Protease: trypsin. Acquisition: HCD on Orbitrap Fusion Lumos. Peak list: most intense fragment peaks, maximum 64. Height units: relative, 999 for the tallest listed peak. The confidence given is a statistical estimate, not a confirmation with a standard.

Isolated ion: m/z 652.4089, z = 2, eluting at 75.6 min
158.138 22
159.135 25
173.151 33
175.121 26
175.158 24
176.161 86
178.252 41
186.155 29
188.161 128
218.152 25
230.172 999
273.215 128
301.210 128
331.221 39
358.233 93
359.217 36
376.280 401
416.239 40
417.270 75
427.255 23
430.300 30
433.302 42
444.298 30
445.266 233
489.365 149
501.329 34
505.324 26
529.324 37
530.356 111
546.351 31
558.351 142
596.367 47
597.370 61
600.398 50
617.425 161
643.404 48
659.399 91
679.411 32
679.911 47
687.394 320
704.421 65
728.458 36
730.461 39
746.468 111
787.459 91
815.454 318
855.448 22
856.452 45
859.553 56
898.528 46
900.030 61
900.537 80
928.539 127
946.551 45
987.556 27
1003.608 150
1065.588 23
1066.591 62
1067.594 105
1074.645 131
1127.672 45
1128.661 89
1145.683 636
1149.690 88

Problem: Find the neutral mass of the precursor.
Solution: The expression (m/z − 1.00728) × 2 evaluates to 1302.803 Da.

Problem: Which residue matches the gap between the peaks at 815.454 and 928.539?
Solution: For a gap of 113.085, the match is leucine or isoleucine (L/I), with residue mass 113.084.

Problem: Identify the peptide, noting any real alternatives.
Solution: (+229.16)-AGSLEQLK(+229.16), probability 99%

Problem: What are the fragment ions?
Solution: 230.172 [whole tag], 273.215 [a1], 301.210 [b1], 358.233 [b2], 376.280 [y1], 417.270 [a3], 427.255 [b3-H2O], 445.266 [b3], 489.365 [y2], 530.356 [a4], 558.351 [b4], 600.398 [y3-NH3], 617.425 [y3], 643.404 [precursor-H2O++], 659.399 [a5], 687.394 [b5], 728.458 [y4-H2O], 746.468 [y4], 787.459 [a6], 815.454 [b6], 859.553 [y5], 928.539 [b7], 1003.608 [y7]

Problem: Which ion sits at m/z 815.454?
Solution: m/z 815.454 is identified as b6, representing the first 6 residues (AGSLEQ), charge 1+.